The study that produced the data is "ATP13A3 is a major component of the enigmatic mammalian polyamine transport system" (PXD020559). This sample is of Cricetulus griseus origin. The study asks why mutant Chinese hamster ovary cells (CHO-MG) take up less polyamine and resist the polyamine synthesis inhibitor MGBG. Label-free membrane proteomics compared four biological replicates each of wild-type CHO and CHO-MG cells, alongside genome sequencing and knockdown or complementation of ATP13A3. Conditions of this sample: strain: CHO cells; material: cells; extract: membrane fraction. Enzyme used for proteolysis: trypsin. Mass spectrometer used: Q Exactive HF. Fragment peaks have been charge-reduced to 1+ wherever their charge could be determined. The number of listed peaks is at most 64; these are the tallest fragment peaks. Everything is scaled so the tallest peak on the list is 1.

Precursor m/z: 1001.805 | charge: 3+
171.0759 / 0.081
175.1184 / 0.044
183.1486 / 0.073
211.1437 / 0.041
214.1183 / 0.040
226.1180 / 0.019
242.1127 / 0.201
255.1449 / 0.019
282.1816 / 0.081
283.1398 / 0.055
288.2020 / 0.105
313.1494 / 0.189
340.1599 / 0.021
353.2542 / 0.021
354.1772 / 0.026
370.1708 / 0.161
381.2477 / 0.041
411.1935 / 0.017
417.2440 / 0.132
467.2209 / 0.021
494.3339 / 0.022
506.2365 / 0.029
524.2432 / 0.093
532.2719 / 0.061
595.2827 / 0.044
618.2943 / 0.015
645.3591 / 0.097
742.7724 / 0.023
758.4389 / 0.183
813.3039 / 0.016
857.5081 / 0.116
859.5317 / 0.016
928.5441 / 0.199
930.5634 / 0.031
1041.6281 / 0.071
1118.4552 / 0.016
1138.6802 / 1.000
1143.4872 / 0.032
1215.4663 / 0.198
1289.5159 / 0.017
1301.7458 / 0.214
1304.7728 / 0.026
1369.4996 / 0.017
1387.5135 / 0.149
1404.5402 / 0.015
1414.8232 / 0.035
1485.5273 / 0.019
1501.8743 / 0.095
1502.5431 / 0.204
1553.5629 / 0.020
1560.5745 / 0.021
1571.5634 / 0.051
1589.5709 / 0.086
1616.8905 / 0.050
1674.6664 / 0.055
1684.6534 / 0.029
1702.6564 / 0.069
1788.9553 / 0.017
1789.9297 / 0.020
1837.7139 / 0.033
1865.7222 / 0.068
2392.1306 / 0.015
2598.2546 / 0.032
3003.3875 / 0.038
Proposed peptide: no confident match
Precursor neutral mass: 3002.393 Da